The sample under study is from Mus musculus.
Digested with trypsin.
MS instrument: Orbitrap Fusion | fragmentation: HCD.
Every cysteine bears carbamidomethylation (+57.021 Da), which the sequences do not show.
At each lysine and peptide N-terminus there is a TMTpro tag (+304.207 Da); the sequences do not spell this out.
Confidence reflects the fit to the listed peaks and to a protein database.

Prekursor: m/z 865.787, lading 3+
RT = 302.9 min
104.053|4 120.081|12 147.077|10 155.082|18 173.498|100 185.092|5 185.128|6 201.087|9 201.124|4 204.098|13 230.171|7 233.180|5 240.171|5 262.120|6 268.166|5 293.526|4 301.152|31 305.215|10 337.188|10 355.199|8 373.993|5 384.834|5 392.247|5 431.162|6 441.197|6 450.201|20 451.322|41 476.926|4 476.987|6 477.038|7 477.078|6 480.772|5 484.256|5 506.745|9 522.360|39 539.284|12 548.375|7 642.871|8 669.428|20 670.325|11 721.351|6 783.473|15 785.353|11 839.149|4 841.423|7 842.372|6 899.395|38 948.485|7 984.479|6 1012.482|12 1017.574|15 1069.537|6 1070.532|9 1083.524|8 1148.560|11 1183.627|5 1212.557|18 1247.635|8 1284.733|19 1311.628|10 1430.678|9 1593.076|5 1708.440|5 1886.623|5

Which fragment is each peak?
104.053 (M immonium), 120.081 (F immonium), 155.082 (int. PG), 185.128 (int. LA), 201.087 (int. AE), 201.124 (int. LS), 262.120 (int. FN), 268.166 (int. PGL), 305.215 (intact tag), 355.199 (int. PGLS), 392.247 (b(1)), 451.322 (y(1)), 522.360 (y(2)), 539.284 (b(2)), 642.871 (y(9)^2), 669.428 (y(3)), 670.325 (b(3)), 721.351 (b(4)-64), 783.473 (y(4)), 785.353 (b(4)), 842.372 (b(5)), 899.395 (b(6)), 948.485 (b(7)-64), 984.479 (a(7)), 1012.482 (b(7)), 1017.574 (y(6)), 1083.524 (b(8)), 1148.560 (b(9)-64), 1212.557 (b(9)), 1247.635 (b(10)-64), 1284.733 (y(9)), 1311.628 (b(10))

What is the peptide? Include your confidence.
- SM[Oxidation]MN[Deamidated]GGLAEVPGLSFNFAK, probability 90%
- SMM[Oxidation]N[Deamidated]GGLAEVPGLSFNFAK, probability 10%
The peaks do not settle the modification site.

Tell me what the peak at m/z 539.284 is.
m/z 539.284 is b(2): the first 2 residues (SM), charge 1+.

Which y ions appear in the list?
y1, y2, y3, y4, y6 and y9.

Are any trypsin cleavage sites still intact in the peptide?
Zero.